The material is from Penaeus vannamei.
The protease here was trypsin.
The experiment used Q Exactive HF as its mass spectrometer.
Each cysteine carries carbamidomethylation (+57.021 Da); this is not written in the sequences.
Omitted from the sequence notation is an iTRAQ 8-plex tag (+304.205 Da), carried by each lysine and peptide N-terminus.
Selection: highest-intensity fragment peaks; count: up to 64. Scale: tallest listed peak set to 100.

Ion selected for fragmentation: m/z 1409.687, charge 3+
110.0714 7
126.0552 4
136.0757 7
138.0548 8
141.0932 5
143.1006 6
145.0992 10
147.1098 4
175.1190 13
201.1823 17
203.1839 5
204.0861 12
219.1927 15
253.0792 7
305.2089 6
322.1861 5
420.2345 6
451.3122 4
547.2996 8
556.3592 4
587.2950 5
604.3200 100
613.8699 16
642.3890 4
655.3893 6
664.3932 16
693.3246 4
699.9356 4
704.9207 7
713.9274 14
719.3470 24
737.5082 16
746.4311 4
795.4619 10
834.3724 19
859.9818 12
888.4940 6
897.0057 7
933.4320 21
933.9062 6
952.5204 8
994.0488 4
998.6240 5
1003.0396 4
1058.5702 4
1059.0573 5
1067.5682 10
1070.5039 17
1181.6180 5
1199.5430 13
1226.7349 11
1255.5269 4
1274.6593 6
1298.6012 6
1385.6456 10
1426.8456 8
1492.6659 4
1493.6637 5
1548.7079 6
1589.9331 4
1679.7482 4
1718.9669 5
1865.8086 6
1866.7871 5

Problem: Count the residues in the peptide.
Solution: Residues: 32.

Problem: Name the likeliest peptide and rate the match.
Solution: KFNLDTVYEGQTEIDGEMYSVEHVDDGPGAFR
Assignment confidence: 0.99

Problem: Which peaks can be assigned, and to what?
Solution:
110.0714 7 imm. H
126.0552 4 ?
136.0757 7 imm. Y
138.0548 8 ?
141.0932 5 ?
143.1006 6 ?
145.0992 10 ?
147.1098 4 ?
175.1190 13 y1
201.1823 17 ?
203.1839 5 ?
204.0861 12 ?
219.1927 15 ?
253.0792 7 ?
305.2089 6 ?
322.1861 5 y2
420.2345 6 ?
451.3122 4 ?
547.2996 8 y5
556.3592 4 b4 2+
587.2950 5 y6-NH3
604.3200 100 y6
613.8699 16 b5 2+
642.3890 4 ?
655.3893 6 b6-H2O 2+
664.3932 16 b6 2+
693.3246 4 y13 2+
699.9356 4 ?
704.9207 7 b7-H2O 2+
713.9274 14 b7 2+
719.3470 24 y7
737.5082 16 b1
746.4311 4 ?
795.4619 10 b8 2+
834.3724 19 y8
859.9818 12 b9 2+
888.4940 6 b10 2+
897.0057 7 ?
933.4320 21 y9
933.9062 6 ?
952.5204 8 b11 2+
994.0488 4 b12-H2O 2+
998.6240 5 b3
1003.0396 4 b12 2+
1058.5702 4 b13-H2O 2+
1059.0573 5 b13-NH3 2+
1067.5682 10 b13 2+
1070.5039 17 y10
1181.6180 5 b15 2+
1199.5430 13 y11
1226.7349 11 b5
1255.5269 4 ?
1274.6593 6 b17 2+
1298.6012 6 y12
1385.6456 10 y13
1426.8456 8 b7
1492.6659 4 ?
1493.6637 5 ?
1548.7079 6 y14
1589.9331 4 ?
1679.7482 4 y15
1718.9669 5 b9
1865.8086 6 y17
1866.7871 5 ?

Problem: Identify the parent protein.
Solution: Large ribosomal subunit protein uL18 (C7M84_023450, A0A3R7MQM8), residues 112 to 143.

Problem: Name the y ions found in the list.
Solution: y1, y2, y5, y6, y7, y8, y9, y10, y11, y12, y13, y14, y15 and y17.